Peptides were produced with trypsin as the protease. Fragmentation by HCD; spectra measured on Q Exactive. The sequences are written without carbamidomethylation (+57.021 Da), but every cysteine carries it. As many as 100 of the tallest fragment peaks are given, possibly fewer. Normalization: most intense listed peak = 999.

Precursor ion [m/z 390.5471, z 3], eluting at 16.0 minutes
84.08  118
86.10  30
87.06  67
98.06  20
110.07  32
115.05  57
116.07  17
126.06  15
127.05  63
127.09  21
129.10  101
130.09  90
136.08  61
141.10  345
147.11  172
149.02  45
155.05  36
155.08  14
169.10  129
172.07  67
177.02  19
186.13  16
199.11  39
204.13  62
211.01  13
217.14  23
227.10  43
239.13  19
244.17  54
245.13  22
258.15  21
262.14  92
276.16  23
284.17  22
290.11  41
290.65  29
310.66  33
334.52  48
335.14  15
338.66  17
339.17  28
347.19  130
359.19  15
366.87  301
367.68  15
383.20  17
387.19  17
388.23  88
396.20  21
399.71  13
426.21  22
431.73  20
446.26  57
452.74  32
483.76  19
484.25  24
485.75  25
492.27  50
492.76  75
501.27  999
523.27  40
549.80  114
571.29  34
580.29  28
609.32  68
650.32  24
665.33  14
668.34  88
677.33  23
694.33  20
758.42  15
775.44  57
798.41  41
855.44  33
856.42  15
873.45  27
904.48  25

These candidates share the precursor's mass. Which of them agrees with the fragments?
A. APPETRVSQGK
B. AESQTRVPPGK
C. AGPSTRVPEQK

A. The counts of b and y ions that match are 10 for A, 4 for B and 3 for C.

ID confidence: very high, 99%
Fragment annotation: 84.08: immonium K-NH3 | 129.10: y1-H2O | 130.09: y1-NH3 | 141.10: a2 | 147.11: y1 | 169.10: b2 | 186.13: y2-H2O | 199.11: internal PE-CO | 204.13: y2 | 227.10: internal PE | 334.52: y9³⁺ | 366.87: y10³⁺ | 388.23: y7²⁺ | 452.74: y8²⁺ | 483.76: b9²⁺ | 484.25: internal PETR | 492.27: y9-H2O²⁺ | 492.76: y9-NH3²⁺ | 501.27: y9²⁺ | 549.80: y10²⁺ | 758.42: y7-NH3 | 775.44: y7 | 904.48: y8
Likely interfering peptide: GGGPGPRDPPPGETHK [z=4] - 115.05: b2 | 172.07: b3 | 284.17: y2 | 571.29: y5 | 668.34: y6 | 694.33: b8